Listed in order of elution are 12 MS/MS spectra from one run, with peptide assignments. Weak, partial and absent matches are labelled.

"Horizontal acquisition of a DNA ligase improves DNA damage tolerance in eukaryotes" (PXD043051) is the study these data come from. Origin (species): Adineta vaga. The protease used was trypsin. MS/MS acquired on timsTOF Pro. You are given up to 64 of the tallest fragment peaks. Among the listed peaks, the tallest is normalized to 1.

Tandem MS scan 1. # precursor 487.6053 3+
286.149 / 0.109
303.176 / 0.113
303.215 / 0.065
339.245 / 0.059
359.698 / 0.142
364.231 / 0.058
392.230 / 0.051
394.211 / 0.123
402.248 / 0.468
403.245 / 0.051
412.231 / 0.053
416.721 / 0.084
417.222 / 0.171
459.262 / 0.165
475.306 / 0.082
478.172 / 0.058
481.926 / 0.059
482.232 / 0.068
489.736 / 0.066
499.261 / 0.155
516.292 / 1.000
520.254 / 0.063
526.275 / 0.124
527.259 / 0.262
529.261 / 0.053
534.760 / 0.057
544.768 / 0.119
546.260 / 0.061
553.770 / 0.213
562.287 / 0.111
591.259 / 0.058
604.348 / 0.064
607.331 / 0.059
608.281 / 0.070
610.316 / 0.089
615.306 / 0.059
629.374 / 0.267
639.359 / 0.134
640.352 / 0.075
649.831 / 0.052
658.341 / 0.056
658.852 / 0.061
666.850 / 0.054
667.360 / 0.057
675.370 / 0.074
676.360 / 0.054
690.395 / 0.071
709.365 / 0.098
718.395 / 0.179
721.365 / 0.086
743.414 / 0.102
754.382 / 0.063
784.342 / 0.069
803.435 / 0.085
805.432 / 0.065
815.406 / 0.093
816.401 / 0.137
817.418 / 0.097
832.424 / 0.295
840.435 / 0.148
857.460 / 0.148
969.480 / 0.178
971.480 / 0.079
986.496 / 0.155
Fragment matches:
- 286.149: y2-NH3
- 303.176: y2
- 402.248: y3
- 416.721: b7²⁺
- 478.172: internal D[Dehydrated]ENH
- 481.926: precursor-NH3³⁺
- 499.261: y4-NH3
- 516.292: y4
- 544.768: y9-H2O²⁺
- 553.770: y9²⁺
- 610.316: y10²⁺
- 629.374: y5
- 658.341: y11-NH3²⁺
- 666.850: y11²⁺
- 815.406: b7-NH3
- 832.424: b7
Candidate: KILD[Dehydrated]ENHLNVQR (prob. 0.45); KILDE[Dehydrated]NHLNVQR (prob. 0.40)

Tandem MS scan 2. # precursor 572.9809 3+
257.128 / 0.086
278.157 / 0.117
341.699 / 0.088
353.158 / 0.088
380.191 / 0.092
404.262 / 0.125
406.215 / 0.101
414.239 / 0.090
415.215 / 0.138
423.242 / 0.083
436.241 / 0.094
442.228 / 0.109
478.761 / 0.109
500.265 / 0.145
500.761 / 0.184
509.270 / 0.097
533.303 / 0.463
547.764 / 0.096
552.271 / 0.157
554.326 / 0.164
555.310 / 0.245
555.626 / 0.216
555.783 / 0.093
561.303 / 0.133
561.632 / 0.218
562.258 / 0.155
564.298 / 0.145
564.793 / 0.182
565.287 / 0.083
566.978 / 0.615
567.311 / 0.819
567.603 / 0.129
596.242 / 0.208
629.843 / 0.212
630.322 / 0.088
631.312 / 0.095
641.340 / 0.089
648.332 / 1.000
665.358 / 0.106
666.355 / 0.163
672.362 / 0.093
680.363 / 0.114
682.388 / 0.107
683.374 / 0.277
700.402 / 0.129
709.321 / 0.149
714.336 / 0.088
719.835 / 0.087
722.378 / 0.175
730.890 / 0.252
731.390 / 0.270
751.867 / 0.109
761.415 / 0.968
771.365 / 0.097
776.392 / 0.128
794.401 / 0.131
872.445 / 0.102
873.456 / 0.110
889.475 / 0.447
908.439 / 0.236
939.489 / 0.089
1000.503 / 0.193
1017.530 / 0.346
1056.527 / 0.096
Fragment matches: no assignments
Candidate: no peptide assigned

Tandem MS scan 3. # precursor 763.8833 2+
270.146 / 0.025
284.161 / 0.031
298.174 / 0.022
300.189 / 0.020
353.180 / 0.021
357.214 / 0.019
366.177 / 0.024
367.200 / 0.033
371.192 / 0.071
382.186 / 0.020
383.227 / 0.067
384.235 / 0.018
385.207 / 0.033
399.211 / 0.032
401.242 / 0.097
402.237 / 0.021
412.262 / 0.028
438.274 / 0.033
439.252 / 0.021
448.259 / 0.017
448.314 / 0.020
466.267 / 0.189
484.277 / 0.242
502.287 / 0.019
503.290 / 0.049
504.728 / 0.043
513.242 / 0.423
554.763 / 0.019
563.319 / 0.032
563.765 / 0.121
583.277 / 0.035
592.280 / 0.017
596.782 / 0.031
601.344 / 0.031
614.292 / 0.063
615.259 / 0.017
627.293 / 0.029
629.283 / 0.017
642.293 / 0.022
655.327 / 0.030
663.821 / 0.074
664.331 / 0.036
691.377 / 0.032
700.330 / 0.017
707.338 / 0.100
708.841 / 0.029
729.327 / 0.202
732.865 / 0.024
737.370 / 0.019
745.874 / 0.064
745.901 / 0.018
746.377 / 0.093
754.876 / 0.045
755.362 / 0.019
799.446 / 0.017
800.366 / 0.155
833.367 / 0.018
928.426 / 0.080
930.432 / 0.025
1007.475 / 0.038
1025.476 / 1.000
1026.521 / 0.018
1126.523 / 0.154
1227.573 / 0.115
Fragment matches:
- 300.189: b3
- 382.186: y3-NH3
- 383.227: b4-H2O
- 399.211: y3
- 401.242: b4
- 484.277: b5-H2O
- 502.287: b5
- 504.728: y9-NH3²⁺
- 513.242: y9²⁺
- 554.763: y10-H2O²⁺
- 563.765: y10²⁺
- 614.292: y11²⁺
- 642.293: y5
- 663.821: y12²⁺
- 707.338: y13²⁺
- 729.327: y6
- 754.876: precursor-H2O²⁺
- 755.362: precursor-NH3²⁺
- 800.366: y7
- 928.426: y8
- 1007.475: y9-H2O
- 1025.476: y9
- 1126.523: y10
- 1227.573: y11
Candidate: LSVTTPQASQDAH[Oxidation]R (prob. 0.70)

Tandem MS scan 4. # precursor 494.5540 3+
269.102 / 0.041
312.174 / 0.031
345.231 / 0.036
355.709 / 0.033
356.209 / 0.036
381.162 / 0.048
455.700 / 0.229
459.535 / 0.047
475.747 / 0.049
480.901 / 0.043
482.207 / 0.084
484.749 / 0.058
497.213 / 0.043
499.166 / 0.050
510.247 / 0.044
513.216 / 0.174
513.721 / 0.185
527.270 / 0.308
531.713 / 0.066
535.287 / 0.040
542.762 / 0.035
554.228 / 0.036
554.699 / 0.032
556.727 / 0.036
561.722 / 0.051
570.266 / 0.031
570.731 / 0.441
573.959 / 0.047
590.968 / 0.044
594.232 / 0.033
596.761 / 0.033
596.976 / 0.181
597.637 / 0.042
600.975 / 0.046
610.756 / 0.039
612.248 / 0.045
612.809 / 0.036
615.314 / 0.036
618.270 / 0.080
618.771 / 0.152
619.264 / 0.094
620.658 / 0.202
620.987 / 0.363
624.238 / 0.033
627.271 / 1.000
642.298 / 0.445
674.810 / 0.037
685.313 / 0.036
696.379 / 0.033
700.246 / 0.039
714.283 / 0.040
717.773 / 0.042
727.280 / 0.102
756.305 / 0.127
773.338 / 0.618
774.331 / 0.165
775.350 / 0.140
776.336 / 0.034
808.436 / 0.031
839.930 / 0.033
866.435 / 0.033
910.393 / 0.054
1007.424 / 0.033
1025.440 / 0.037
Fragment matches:
- 312.174: y2
- 455.700: y7²⁺
- 510.247: y4-NH3
- 513.216: y8²⁺
- 513.721: y8²⁺ iso1
- 527.270: y4
- 561.722: y9-H2O²⁺
- 570.731: y9²⁺
- 618.270: y10-H2O²⁺
- 627.271: y10²⁺
- 642.298: y5
- 674.810: y11-H2O²⁺
- 756.305: y6-NH3
- 773.338: y6
- 910.393: y7
- 1007.424: y8-H2O
Candidate: DILDDHMDSQHR (prob. 0.99)

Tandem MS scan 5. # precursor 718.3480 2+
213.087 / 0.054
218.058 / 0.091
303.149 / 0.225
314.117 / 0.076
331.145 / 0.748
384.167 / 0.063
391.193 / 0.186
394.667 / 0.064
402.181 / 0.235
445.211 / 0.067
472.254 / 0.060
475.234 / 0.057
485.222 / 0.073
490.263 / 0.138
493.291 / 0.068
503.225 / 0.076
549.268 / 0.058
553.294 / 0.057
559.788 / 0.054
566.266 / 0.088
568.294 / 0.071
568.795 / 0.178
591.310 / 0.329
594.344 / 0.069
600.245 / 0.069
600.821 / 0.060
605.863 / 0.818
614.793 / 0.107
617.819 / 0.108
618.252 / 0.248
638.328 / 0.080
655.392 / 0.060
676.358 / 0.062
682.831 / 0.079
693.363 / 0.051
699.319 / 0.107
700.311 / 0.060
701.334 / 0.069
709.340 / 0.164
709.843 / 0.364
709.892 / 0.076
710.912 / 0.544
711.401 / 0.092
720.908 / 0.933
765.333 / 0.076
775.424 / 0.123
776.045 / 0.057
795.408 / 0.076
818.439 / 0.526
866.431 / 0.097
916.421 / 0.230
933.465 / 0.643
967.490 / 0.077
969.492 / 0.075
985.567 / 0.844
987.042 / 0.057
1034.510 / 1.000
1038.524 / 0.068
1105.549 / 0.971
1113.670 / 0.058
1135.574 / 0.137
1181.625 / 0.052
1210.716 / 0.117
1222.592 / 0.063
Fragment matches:
- 218.058: b2
- 303.149: a3
- 331.145: b3
- 384.167: b4-H2O
- 391.193: y3
- 402.181: b4
- 472.254: y4-H2O
- 475.234: a5
- 485.222: b5-H2O
- 490.263: y4
- 503.225: b5
- 591.310: y5
- 600.245: b6-H2O
- 600.821: y11-H2O²⁺
- 618.252: b6
- 638.328: y12²⁺
- 699.319: b7-H2O
- 709.340: precursor-H2O²⁺
- 709.843: precursor-NH3²⁺
- 818.439: y7
- 916.421: y8-NH3
- 933.465: y8
- 1034.510: y9
- 1105.549: y10
Candidate: C[Carbamidomethyl]GLATDVQTVSER (prob. 0.99)

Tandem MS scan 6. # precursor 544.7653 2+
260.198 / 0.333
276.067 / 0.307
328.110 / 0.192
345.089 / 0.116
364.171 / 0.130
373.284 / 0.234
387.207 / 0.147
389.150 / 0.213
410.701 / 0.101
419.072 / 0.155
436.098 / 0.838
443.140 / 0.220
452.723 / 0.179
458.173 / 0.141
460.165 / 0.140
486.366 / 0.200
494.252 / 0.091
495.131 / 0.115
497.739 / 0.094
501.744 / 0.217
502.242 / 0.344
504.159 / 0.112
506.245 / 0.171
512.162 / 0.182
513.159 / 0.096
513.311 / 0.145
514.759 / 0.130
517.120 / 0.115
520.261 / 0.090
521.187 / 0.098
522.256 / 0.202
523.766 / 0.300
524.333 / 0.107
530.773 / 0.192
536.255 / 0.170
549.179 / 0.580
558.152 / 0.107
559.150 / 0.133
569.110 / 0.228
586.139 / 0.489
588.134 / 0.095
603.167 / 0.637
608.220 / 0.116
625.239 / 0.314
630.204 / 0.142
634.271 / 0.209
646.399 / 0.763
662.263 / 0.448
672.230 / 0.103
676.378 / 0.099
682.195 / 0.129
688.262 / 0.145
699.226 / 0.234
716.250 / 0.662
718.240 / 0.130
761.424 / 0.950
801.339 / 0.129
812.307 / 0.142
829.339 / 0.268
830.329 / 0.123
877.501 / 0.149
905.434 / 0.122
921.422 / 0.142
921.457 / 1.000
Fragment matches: no assignments
Candidate: no peptide assigned

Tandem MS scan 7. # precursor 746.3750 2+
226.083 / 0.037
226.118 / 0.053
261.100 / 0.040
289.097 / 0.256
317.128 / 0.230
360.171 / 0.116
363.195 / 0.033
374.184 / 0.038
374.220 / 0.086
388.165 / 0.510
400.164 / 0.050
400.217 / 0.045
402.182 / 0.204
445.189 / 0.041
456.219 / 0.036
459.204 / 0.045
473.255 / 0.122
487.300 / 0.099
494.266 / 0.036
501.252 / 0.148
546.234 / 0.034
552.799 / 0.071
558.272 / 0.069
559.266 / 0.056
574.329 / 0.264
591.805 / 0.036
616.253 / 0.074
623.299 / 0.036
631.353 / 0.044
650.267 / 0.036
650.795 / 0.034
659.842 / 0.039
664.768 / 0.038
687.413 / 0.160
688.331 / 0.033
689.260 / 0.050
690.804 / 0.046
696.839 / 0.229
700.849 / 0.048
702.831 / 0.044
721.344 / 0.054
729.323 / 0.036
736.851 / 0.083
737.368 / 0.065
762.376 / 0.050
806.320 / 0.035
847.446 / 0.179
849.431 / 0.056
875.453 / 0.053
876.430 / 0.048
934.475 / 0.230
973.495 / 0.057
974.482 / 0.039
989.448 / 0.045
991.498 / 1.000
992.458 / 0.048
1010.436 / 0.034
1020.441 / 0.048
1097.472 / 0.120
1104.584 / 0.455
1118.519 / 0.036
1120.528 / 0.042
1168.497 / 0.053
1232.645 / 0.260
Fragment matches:
- 289.097: internal C[Carbamidomethyl]GA
- 317.128: b3
- 360.171: a4
- 374.220: y3
- 388.165: b4
- 400.217: internal SLAQ
- 402.182: internal C[Carbamidomethyl]GAI
- 473.255: a5
- 487.300: y4
- 501.252: b5
- 552.799: y10²⁺
- 558.272: b6
- 574.329: y5
- 688.331: y13-NH3²⁺
- 696.839: y13²⁺
- 737.368: precursor-H2O²⁺
- 847.446: y7
- 934.475: y8
- 973.495: y9-H2O
- 974.482: y9-NH3
- 991.498: y9
- 1104.584: y10
- 1232.645: y12
Candidate: VC[Carbamidomethyl]GAIGSC[Propionamide]VSLAQR (prob. 0.75)

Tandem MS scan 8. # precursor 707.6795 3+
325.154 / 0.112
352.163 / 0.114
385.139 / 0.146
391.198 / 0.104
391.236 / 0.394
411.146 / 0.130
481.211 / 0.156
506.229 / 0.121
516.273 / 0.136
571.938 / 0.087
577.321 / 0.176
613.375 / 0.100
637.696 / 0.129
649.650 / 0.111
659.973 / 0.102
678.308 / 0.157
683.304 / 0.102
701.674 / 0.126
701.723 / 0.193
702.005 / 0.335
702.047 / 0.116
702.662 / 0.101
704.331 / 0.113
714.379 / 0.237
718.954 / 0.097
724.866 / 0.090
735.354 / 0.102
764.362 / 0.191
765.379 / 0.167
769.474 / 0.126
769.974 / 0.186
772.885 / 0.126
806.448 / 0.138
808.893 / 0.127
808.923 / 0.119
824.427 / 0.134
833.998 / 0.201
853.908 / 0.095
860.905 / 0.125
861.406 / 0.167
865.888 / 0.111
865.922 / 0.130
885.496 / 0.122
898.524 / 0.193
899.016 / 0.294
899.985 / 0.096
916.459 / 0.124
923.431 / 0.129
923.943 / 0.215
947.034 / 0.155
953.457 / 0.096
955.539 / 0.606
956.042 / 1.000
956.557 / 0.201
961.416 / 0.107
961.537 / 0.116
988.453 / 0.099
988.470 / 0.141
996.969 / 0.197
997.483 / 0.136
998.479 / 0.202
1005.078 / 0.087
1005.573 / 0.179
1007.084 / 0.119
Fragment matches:
- 391.198: b3
- 391.236: y3
- 506.229: b4
- 577.321: y4
- 678.308: b6
- 701.674: precursor-H2O³⁺
- 702.005: precursor-NH3³⁺
- 704.331: b12²⁺
- 714.379: y5
- 764.362: b13-NH3²⁺
- 772.885: y12²⁺
- 865.888: b14²⁺
- 865.922: y14²⁺
- 923.431: y15²⁺
- 988.453: y16-NH3²⁺
- 996.969: y16²⁺
Candidate: KFDDATVQADMK[Carbamidomethyl]HWPFK (prob. 0.60); KFDDATVQADM[Carbamidomethyl]KHWPFK (prob. 0.10)

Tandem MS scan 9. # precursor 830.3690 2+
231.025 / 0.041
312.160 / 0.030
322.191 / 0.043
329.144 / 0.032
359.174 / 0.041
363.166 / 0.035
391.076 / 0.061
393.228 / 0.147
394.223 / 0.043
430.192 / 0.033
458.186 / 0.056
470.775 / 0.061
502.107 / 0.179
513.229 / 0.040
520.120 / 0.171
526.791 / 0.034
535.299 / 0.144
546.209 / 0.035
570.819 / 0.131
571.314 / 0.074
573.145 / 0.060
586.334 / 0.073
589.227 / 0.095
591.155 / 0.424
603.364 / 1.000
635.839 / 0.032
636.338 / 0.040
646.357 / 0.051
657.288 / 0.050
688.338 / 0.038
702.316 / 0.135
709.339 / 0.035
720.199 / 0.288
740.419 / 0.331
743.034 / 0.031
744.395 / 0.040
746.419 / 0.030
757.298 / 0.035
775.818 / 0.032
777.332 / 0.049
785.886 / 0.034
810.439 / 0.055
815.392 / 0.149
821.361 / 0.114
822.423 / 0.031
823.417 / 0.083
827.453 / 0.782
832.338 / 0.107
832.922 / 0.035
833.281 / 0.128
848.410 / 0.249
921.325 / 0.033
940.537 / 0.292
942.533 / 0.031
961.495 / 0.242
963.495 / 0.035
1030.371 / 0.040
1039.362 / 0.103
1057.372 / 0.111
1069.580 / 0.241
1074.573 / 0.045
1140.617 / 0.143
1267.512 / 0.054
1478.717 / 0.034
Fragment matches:
- 322.191: y2
- 391.076: b3
- 393.228: y3
- 470.775: y8²⁺
- 502.107: b4-H2O
- 520.120: b4
- 535.299: y9²⁺
- 570.819: y10²⁺
- 573.145: b5-H2O
- 586.334: y5-NH3
- 591.155: b5
- 603.364: y5
- 720.199: b6
- 740.419: y6
- 810.439: y7-NH3
- 821.361: precursor-H2O²⁺
- 827.453: y7
- 833.281: b7
- 940.537: y8
- 1039.362: b9-H2O
- 1057.372: b9
- 1069.580: y9
- 1140.617: y10
- 1267.512: b11
Candidate: C[Pyro-carbamidomethyl]C[Carbamidomethyl]SEAEISHPIAFR (prob. 0.75)

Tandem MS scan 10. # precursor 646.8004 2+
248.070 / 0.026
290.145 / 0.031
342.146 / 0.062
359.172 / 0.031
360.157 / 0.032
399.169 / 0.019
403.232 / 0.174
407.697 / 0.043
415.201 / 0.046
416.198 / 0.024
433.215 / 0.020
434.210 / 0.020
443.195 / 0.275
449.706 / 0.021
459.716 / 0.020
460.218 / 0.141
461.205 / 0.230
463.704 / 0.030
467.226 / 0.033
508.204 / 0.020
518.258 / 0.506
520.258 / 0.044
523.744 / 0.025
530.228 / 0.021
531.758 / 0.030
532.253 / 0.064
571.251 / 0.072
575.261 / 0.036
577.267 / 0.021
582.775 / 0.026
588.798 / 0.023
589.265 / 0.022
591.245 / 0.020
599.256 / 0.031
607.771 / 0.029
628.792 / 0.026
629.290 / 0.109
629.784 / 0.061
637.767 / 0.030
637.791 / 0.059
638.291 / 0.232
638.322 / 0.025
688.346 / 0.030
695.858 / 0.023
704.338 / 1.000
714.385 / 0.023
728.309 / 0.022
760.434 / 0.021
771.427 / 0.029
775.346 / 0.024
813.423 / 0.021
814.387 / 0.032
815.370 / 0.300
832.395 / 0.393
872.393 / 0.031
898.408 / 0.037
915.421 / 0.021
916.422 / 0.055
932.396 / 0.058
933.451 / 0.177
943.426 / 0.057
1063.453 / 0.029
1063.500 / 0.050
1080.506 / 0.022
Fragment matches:
- 290.145: y2
- 342.146: b3-H2O
- 360.157: b3
- 403.232: y3
- 407.697: y6-H2O²⁺
- 415.201: internal WDL
- 443.195: b4-H2O
- 461.205: b4
- 467.226: y7²⁺
- 518.258: y4
- 530.228: internal WDLD
- 531.758: y8-H2O²⁺
- 532.253: y8-NH3²⁺
- 571.251: b5-H2O
- 582.775: y9-NH3²⁺
- 589.265: b5
- 637.791: precursor-H2O²⁺
- 638.291: precursor-NH3²⁺
- 704.338: y5
- 775.346: b6
- 814.387: y6-H2O
- 815.370: y6-NH3
- 832.395: y6
- 915.421: y7-H2O
- 916.422: y7-NH3
- 933.451: y7
- 1063.500: y8-NH3
- 1080.506: y8
Candidate: [Glu->pyro-Glu]-ETFTQWDLDR (prob. 0.70)

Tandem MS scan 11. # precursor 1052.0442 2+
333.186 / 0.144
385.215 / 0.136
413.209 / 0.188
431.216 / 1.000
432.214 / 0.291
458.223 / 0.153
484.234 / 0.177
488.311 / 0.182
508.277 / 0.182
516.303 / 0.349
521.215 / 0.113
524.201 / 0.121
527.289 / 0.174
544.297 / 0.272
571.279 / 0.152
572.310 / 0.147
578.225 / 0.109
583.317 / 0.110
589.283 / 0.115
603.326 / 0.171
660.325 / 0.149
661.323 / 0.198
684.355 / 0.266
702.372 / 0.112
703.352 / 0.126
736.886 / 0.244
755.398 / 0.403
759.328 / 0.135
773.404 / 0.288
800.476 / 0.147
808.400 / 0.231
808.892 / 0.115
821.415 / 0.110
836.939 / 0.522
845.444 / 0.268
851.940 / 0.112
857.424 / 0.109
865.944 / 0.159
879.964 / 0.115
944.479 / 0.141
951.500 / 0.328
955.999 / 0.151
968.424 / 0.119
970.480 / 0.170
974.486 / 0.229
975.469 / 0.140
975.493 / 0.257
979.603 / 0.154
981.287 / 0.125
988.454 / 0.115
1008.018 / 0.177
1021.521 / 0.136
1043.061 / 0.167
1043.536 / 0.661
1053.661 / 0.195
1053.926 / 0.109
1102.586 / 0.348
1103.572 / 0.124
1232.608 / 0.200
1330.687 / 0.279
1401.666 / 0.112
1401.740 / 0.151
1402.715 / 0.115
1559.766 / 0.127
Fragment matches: no assignments
Candidate: unassigned

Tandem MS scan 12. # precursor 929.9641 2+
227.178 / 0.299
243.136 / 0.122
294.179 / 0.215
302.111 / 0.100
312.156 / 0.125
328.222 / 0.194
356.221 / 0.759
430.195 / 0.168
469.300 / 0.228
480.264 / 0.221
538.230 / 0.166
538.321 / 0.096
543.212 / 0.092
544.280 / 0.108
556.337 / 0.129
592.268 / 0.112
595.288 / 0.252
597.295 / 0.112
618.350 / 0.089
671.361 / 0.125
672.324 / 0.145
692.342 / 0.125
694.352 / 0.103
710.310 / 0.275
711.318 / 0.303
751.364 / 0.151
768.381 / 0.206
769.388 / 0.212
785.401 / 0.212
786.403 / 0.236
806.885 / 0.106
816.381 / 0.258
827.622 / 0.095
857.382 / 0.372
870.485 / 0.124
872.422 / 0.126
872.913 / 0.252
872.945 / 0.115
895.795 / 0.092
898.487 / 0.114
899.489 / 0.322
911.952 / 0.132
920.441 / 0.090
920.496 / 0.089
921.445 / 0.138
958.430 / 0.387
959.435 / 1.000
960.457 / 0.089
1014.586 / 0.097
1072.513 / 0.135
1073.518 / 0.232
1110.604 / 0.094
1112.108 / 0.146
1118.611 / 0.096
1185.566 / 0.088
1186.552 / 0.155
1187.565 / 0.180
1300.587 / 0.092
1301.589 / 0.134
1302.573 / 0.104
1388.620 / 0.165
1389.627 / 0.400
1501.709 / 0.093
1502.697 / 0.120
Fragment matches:
- 227.178: b2
- 294.179: y2
- 328.222: a3
- 356.221: b3
- 469.300: b4
- 480.264: y3
- 595.288: y4
- 710.310: y5
- 711.318: y5 iso1
- 751.364: y12²⁺
- 806.885: y13-H2O²⁺
- 857.382: y6
- 872.422: y14²⁺
- 920.441: precursor-NH3²⁺
- 958.430: y7
- 959.435: y7 iso1
- 1388.620: y11
- 1389.627: y11 iso1
- 1501.709: y12
Candidate: ILEITDTLTFDDWFK at M+2 (prob. 0.90)